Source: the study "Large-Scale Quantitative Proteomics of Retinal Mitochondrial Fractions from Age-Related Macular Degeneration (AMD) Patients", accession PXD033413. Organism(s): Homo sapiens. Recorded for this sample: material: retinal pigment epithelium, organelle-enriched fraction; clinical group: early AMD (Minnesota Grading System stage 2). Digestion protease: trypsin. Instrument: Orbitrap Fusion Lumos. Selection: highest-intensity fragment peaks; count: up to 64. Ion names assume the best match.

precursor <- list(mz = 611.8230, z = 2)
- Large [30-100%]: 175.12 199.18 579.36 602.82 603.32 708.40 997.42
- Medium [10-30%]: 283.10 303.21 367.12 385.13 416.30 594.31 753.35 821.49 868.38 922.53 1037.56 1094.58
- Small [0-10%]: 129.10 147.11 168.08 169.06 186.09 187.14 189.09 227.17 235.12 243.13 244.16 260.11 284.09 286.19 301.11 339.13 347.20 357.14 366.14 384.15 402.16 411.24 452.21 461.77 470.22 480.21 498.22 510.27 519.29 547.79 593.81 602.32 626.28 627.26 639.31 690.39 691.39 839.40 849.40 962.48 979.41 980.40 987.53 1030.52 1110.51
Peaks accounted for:
175.12,y1
303.21,y2
416.30,y3
579.36,y4
708.40,y5
821.49,y6
411.24,y6++
922.53,y7
461.77,y7++
1037.56,y8
519.29,y8++
1094.58,y9
547.79,y9++
186.09,b2
301.11,b3
402.16,b4
286.19,y2-NH3
690.39,y5-H2O
168.08,b2-H2O
169.06,b2-NH3
283.10,b3-H2O
284.09,b3-NH3
384.15,b4-H2O
385.13,b4-NH3
498.22,b5-NH3
626.28,b6-H2O
627.26,b6-NH3
1030.52,b9-H2O
602.82,precursor-H2O++
603.32,precursor-NH3++
243.13,internal-IE
Proposed peptide: QGDTIEYLKR
How sure: 99%
Lower-ranked matches: none
Theoretical neutral mass: 1221.6354 Da; Precursor mass error: -3.2 ppm; Intensity explained: 67%; Bond coverage: 9 of 9; Order not fixed by the main ion series: none